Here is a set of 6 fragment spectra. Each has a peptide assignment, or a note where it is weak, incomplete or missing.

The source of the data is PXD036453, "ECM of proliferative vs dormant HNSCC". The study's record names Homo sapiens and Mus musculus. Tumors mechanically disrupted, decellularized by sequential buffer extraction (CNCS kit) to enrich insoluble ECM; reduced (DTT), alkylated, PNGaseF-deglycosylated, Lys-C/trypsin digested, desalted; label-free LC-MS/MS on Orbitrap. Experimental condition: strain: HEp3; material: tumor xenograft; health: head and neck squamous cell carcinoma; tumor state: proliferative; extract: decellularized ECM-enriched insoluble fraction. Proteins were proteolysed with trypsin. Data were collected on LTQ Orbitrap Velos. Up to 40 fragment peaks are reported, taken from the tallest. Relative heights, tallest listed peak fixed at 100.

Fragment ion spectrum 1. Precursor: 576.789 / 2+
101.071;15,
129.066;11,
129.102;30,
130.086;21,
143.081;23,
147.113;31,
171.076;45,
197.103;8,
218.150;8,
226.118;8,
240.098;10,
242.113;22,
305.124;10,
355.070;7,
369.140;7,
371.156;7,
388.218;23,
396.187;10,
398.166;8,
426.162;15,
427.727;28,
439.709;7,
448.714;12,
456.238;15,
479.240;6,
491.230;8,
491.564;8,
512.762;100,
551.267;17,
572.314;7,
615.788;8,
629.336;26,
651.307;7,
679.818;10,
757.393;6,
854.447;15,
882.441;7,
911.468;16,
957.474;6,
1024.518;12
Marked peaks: 147.11 = y1+ +K, 572.31 = y5+, 629.34 = y6+ +G, 757.39 = y7+ +Q, 854.45 = y8+ +P, 427.73 = y8++, 911.47 = y9+ +G, 456.24 = y9++, 1024.52 = y10+ +P[Oxidation], 512.76 = y10++, 129.07 = b2+ +GA, 242.11 = b3+ +P[Oxidation], 396.19 = b5+ +GP, 129.10 = y1-H2O+, 130.09 = y1-NH3+, 101.07 = a2+, 143.08 = internal-P[Oxidation]G-CO, 171.08 = internal-P[Oxidation]G, 226.12 = internal-PQ
Sequence: GAP[Oxidation]GPQGPRGDK
Confidence: high
Other possibilities: n/a
Share of listed intensity explained: 69% | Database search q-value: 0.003 | Order taken from the database: G1-A2, P8-D11

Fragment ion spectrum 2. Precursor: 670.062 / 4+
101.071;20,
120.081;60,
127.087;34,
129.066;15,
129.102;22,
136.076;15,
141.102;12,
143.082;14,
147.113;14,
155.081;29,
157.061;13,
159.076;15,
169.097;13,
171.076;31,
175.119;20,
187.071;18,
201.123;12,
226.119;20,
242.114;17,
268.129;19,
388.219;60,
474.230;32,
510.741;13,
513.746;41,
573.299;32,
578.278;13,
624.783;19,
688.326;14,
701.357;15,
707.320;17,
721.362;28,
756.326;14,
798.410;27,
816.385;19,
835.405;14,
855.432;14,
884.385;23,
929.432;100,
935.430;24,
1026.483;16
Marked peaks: 147.11 = y1+ +K, 388.22 = y4+ +P[Oxidation]GA, 573.30 = y6+ +GQ, 688.33 = y7+ +D, 816.39 = y9+ +GA, 929.43 = y10+ +P[Oxidation], 1026.48 = y11+ +P, 513.75 = y11++, 129.07 = b2+ +GA, 242.11 = b3+ +P[Oxidation], 756.33 = b8+, 884.39 = b10+ +AG, 624.78 = b14++, 129.10 = y1-H2O+, 201.12 = y2-NH3+, 101.07 = a2+, 127.09 = internal-GP-CO, 141.10 = internal-PA-CO, 143.08 = internal-P[Oxidation]G-CO, 155.08 = internal-GP, 159.08 = internal-GE-CO, 169.10 = internal-PA, 171.08 = internal-P[Oxidation]G, 187.07 = internal-GE, 226.12 = internal-AGP, 268.13 = internal-GPP[Oxidation], 120.08 = immonium F
Sequence: GAP[Oxidation]GDRGEAGPP[Oxidation]GPAGFAGPP[Oxidation]GADGQP[Oxidation]GAK
Confidence: very low
Other possibilities: n/a

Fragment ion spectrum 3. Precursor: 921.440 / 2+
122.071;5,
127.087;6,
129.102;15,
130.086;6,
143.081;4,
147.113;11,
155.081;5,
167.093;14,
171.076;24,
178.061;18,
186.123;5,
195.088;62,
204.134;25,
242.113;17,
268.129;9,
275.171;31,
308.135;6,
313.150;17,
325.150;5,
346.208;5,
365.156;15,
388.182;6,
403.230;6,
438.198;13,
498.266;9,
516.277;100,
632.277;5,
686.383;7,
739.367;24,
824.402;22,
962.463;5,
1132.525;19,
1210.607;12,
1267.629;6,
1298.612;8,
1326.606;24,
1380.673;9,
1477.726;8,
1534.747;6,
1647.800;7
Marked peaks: 147.11 = y1+ +K, 204.13 = y2+ +G, 275.17 = y3+ +A, 346.21 = y4+ +A, 403.23 = y5+ +G, 516.28 = y6+ +P[Oxidation], 686.38 = y8+ +GL, 1210.61 = y13+, 1267.63 = y14+ +G, 1380.67 = y15+ +P[Oxidation], 1477.73 = y16+ +P, 739.37 = y16++, 1534.75 = y17+ +G, 1647.80 = y18+ +P[Oxidation], 824.40 = y18++, 195.09 = b2+ +GH, 308.14 = b3+ +P[Oxidation], 365.16 = b4+ +G, 632.28 = b7+ +PP[Oxidation]G, 1326.61 = b14+, 129.10 = y1-H2O+, 130.09 = y1-NH3+, 186.12 = y2-H2O+, 167.09 = a2+, 1298.61 = a14+, 127.09 = internal-GP-CO, 143.08 = internal-AA, 155.08 = internal-GP, 171.08 = internal-P[Oxidation]G, 242.11 = internal-P[Oxidation]GA, 268.13 = internal-P[Oxidation]GP, 313.15 = internal-P[Oxidation]GAA, 325.15 = internal-GPP[Oxidation]G, 438.20 = internal-P[Oxidation]GPP[Oxidation]G
Sequence: GHP[Oxidation]GPP[Oxidation]GPP[Oxidation]GEQGLP[Oxidation]GAAGK
Confidence: moderate
Other possibilities: n/a

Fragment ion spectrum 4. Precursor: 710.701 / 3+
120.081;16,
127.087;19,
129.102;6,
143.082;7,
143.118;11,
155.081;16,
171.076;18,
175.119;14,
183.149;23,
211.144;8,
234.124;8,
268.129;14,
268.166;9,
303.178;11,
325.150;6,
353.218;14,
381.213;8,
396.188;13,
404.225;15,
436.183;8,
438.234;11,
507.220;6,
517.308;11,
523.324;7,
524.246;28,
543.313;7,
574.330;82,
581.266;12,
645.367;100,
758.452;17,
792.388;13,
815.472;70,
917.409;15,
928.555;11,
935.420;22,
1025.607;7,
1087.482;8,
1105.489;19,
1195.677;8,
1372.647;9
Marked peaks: 175.12 = y1+ +R, 303.18 = y3+ +GA, 404.23 = y4+ +T, 517.31 = y5+ +L, 574.33 = y6+ +G, 645.37 = y7+ +A, 758.45 = y8+ +I, 815.47 = y9+ +G, 928.56 = y10+ +L, 1025.61 = y11+ +P, 1195.68 = y13+ +P[Oxidation]G, 155.08 = b2+ +GP, 268.13 = b3+ +P[Oxidation], 325.15 = b4+ +G, 396.19 = b5+ +A, 524.25 = b6+ +Q, 581.27 = b7+ +G, 935.42 = b11+, 1105.49 = b13+ +P[Oxidation]G, 1372.65 = b16+ +PLG, 507.22 = b6-NH3+, 917.41 = b11-H2O+, 1087.48 = b13-H2O+, 127.09 = a2+, 143.08 = internal-P[Oxidation]G-CO, 171.08 = internal-P[Oxidation]G, 183.15 = internal-PL-CO, 211.14 = internal-PL, 268.17 = internal-GPL, 381.21 = internal-P[Oxidation]GPL, 438.23 = internal-P[Oxidation]GPLG
Sequence: GPP[Oxidation]GAQGPP[Oxidation]GSP[Oxidation]GPLGIAGLTGAR
Confidence: moderate
Other possibilities: n/a

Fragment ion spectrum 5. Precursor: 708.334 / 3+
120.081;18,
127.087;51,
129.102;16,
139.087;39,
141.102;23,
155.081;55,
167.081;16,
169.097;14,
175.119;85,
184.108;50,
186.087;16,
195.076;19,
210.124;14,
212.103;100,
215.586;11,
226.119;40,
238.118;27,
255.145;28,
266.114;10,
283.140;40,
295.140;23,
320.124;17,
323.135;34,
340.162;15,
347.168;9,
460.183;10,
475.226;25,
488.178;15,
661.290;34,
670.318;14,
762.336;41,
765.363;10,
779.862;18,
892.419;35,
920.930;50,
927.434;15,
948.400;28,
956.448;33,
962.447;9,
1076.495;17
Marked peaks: 175.12 = y1+ +R, 347.17 = y3+ +GD, 475.23 = y4+ +Q, 238.12 = y4++, 661.29 = y6+ +GE, 762.34 = y7+ +T, 948.40 = y9+ +GE, 1076.50 = y10+ +K, 779.86 = y15++, 892.42 = y17++ +PQ, 920.93 = y18++ +G, 956.45 = y19++ +A, 670.32 = y20+++ +P, 212.10 = b2+ +[Carbamidomethyl]-GP, 283.14 = b3+ +A, 340.16 = b4+ +G, 184.11 = a2+, 255.15 = a3+, 127.09 = internal-GP-CO, 141.10 = internal-PA-CO, 155.08 = internal-GP, 169.10 = internal-PA, 186.09 = internal-QG, 226.12 = internal-PQ
Sequence: [Carbamidomethyl]-GPAGPQGPRGDKGETGEQGDR
Confidence: moderate
Other possibilities: n/a

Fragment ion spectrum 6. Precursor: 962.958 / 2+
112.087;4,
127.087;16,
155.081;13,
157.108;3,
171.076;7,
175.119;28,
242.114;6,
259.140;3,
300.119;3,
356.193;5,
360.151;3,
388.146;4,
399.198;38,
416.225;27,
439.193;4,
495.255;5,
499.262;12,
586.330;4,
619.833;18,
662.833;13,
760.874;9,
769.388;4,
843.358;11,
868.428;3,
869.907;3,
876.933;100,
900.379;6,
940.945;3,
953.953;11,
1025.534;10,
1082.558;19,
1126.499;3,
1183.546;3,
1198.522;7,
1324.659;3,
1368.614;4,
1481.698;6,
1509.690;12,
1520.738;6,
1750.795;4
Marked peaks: 175.12 = y1+ +R, 416.23 = y4+ +P[Oxidation]GA, 586.33 = y6+ +GI, 1025.53 = y11+, 1082.56 = y12+ +G, 619.83 = y13++ +R, 769.39 = y16++ +P[Oxidation]GE, 876.93 = y19++ +SGA, 388.15 = b5+, 843.36 = b9+, 900.38 = b10+ +G, 1509.69 = b17+, 1750.80 = b20+ +P[Oxidation]GA, 157.11 = y1-H2O+, 399.20 = y4-NH3+, 1520.74 = y16-NH3+, 760.87 = y16-NH3++, 868.43 = y19-NH3++, 360.15 = a5+, 1481.70 = a17+, 953.95 = prec-H2O++, 127.09 = internal-GP-CO, 155.08 = internal-GP, 171.08 = internal-P[Oxidation]G, 242.11 = internal-GAP[Oxidation], 300.12 = internal-P[Oxidation]GE, 112.09 = immonium R-NH3
Sequence: GDSGAP[Oxidation]GERGPP[Oxidation]GTAGIP[Oxidation]GAR
Confidence: very low
Other possibilities: n/a